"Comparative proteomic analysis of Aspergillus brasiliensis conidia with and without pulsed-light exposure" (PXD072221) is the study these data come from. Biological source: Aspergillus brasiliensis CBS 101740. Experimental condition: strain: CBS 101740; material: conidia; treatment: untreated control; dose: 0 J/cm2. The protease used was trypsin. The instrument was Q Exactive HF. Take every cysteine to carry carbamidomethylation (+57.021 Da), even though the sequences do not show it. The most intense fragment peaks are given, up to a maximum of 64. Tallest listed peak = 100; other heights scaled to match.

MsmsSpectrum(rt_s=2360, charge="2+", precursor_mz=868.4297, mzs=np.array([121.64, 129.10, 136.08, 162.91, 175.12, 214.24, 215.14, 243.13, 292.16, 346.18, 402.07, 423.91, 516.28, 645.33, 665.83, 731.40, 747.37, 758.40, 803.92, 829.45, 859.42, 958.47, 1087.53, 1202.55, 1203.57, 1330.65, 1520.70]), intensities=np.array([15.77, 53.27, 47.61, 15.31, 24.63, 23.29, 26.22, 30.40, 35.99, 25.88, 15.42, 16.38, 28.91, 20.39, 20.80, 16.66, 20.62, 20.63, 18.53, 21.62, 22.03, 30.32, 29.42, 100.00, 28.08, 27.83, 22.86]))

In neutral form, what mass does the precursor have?
Applying (m/z − 1.00728) × 2 yields 1734.845 Da.

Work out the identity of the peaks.
136.08	imm(Y)
175.12	y1
215.14	a2
243.13	b2
292.16	internal YK
346.18	y3
516.28	y5
645.33	y6
665.83	y12++
747.37	y13++
758.40	y7
803.92	y14++
829.45	y8
859.42	precursor-H2O++
1087.53	y10
1202.55	y11
1330.65	y12

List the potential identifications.
ELYKDEEAIEAVGNR
Estimated confidence: near certain, 99%